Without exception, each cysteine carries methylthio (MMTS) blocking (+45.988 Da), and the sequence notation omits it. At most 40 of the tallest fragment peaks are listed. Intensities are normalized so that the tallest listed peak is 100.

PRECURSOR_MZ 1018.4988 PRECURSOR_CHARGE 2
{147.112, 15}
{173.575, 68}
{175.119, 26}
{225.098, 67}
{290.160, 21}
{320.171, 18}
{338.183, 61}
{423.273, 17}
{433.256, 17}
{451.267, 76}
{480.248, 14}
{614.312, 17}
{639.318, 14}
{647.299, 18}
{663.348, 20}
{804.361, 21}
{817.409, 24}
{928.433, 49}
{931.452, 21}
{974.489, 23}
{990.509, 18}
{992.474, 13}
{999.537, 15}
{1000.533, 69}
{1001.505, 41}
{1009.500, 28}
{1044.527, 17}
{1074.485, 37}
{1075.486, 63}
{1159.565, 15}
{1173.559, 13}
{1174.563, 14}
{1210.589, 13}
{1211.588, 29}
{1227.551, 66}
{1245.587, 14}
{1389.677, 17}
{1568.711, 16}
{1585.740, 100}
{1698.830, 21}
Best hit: HSILPVDDDINGLNEEQK, 0.98
Mods: none; Chemical formula: C86H138N24O33; Monoisotopic mass: 2034.9858 Da; Error: -1.4 ppm; Bonds covered: 9 of 17; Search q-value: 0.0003; Protein's organism: Mus musculus; Observed mass: 2034.983 Da; Peptide ends: one end was not made by the enzyme; Residues whose order the peaks leave open: H1-S2, P5-D8, G12-L13, N14-Q17
Peak labels: y(1) = 147.112, y(5) = 647.299, y(7) = 817.409, y(8) = 931.452, y(9) = 1044.527, y(10) = 1159.565, y(14) = 1585.740, y(15) = 1698.830, b(2) = 225.098, b(3) = 338.183, b(4) = 451.267, b(9) = 992.474, y(14)-17 = 1568.711, b(3)-18 = 320.171, b(4)-18 = 433.256, a(4) = 423.273, parent-18(2+) = 1009.500

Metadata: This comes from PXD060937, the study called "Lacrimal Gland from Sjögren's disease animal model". The sample material stems from Mus musculus. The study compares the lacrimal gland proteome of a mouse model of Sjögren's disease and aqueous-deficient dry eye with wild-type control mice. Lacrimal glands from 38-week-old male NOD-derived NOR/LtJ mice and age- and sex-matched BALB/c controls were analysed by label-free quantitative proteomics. Peptides were generated by digestion with trypsin. MS instrument: Orbitrap Fusion ETD | fragmentation: HCD.